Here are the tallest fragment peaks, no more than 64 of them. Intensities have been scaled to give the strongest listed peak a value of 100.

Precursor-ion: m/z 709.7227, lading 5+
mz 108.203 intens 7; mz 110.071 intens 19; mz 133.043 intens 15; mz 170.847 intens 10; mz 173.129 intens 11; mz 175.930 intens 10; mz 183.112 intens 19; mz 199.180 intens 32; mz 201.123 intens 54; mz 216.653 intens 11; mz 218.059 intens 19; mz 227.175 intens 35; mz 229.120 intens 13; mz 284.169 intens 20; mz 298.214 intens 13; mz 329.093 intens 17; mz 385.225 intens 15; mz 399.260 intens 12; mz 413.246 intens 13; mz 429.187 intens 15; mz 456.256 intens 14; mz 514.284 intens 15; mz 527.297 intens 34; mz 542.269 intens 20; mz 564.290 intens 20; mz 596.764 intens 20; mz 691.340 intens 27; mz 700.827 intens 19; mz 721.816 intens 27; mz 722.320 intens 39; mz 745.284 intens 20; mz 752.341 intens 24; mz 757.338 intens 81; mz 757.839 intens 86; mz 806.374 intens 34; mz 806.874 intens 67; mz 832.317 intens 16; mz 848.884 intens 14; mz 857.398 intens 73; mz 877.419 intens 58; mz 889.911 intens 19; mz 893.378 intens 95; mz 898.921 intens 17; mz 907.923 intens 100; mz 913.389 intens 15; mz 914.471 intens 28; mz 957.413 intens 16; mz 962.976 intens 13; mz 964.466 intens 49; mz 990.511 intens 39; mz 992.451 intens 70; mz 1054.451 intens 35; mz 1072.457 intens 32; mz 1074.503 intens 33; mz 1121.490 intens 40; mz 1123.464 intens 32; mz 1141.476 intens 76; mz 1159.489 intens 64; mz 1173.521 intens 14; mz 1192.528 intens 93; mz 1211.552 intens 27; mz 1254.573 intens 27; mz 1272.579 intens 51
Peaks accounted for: y2 (284.169), y3 (385.225), y4 (456.256), y5 (527.297), y10 (914.471), y11 (1074.503), y12 (1211.552), y14(2+) (721.816), y15(2+) (757.338), y16(2+) (806.874), y17(2+) (857.398), y18(2+) (907.923), y19(2+) (964.466), b2 (229.120), b8 (957.413), b9 (1072.457), b10 (1159.489), b11 (1272.579), b12(2+) (700.827), y17-17(2+) (848.884), y18-18(2+) (898.921), b9-18 (1054.451), b10-18 (1141.476), b11-18 (1254.573), a2 (201.123), GC[+57.0215] internal (218.059), imm. H (110.071), imm. C(cam) (133.043), y14(2+) M+1 (722.320), y15(2+) M+1 (757.839)
ID: EVVNRDEDDSLQGC[+57.0215]LTTVAC[+57.0215]AHC[+57.0215]SGSGVAATHK [99%]
Molecular formula: C141H230N46O55S3; Calculated monoisotopic mass: 3543.5777 Da; Precursor error: -0.2 ppm; Share of listed intensity explained: 57%; Bond coverage: 19 of 32; Organism: Toxoplasma gondii; Measured neutral mass: 3543.577 Da; Order taken from the database: E1-V2, V3-D8, G13-C14, C20-A21, S24-V28, H32-K33
Probably co-isolated: ILAEVSDC[+57.0215]ELGGR (2+, m/z 709.85): b2 (227.175), b3 (298.214), y8 (893.378), y9 (992.451), y10 (1121.490), y11 (1192.528)

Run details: Taxon: Toxoplasma gondii ME49. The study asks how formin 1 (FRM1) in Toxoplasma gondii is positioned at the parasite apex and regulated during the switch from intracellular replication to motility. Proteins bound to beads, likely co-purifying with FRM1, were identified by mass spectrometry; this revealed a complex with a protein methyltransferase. Proteins were cut into peptides with trypsin. The instrument was Orbitrap Eclipse.